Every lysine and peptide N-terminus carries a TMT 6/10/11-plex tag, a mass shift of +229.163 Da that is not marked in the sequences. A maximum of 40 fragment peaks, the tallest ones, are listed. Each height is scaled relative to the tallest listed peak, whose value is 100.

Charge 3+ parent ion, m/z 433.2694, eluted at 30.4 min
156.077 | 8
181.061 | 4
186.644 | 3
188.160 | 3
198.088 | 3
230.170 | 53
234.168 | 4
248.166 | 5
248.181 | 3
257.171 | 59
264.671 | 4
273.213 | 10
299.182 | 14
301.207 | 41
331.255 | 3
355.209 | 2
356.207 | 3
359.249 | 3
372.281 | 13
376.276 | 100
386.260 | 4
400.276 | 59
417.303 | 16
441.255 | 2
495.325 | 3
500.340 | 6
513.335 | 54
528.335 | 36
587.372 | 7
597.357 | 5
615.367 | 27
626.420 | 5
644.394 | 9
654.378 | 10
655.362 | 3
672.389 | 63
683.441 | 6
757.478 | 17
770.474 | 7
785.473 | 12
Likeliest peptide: AVQSGLHK (confidence 99%)
Elemental formula: C52[13C]8H102N14[15N]2O15 | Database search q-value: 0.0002 | Protein's organism: Drosophila melanogaster | Stretches of unproven order: none
Fragment annotation:
- cleaved tag, 230.170
- y2++, 257.171
- a1+, 273.213
- b1+, 301.207
- y1-NH3+, 359.249
- a2+, 372.281
- y1+, 376.276
- b2+, 400.276
- y6-NH3++, 441.255
- y2-H2O+, 495.325
- a3+, 500.340
- y2+, 513.335
- b3+, 528.335
- a4+, 587.372
- b4-H2O+, 597.357
- b4+, 615.367
- y3+, 626.420
- a5+, 644.394
- b5-H2O+, 654.378
- b5-NH3+, 655.362
- b5+, 672.389
- y4+, 683.441
- a6+, 757.478
- y5+, 770.474
- b6+, 785.473

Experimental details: This one is from Drosophila melanogaster. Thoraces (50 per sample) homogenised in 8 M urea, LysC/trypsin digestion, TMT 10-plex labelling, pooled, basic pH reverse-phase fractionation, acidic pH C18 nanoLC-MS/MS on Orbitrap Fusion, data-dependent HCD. Cleavage enzyme: trypsin. The spectra come from Orbitrap Fusion, and fragmentation was by HCD.